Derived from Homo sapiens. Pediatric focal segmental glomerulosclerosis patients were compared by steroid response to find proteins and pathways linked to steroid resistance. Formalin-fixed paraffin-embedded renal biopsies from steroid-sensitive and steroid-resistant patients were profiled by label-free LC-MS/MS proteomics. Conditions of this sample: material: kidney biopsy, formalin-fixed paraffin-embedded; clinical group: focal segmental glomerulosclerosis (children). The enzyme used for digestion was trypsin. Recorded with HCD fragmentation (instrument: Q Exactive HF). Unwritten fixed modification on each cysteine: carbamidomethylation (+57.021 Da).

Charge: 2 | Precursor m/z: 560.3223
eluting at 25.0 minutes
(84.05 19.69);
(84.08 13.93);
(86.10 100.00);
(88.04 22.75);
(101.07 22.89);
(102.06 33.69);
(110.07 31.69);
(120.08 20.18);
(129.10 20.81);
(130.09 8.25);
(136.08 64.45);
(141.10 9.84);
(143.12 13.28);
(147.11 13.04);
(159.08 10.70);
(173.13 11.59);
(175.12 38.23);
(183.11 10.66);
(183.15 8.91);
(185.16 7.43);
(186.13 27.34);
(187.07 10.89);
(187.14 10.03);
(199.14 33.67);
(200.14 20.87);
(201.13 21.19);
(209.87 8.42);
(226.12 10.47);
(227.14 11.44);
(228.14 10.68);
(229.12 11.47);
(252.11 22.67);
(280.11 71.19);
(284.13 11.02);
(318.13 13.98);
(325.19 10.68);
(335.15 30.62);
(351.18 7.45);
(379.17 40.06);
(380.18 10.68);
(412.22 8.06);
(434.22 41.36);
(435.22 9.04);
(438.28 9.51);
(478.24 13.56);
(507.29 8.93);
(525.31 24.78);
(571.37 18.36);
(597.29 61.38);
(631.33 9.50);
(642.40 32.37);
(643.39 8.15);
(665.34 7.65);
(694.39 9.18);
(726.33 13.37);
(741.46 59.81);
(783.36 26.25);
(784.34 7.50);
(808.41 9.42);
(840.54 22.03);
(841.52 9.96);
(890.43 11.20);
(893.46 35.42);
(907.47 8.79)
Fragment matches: y1 +R (175.12); y6 (642.40); y7 +V (741.46); y8 +V (840.54); b3 +(fo)-GGH (280.11); b4 +V (379.17); b5 +V (478.24); a3 (252.11); a4 (351.18); immonium L/I (86.10); immonium H (110.07)
Peptide: (fo)-GGHVVAPVLSR
Assignment confidence: 35%
Alternative assignments: none of these (65%)
Precursor neutral mass: 1118.630 Da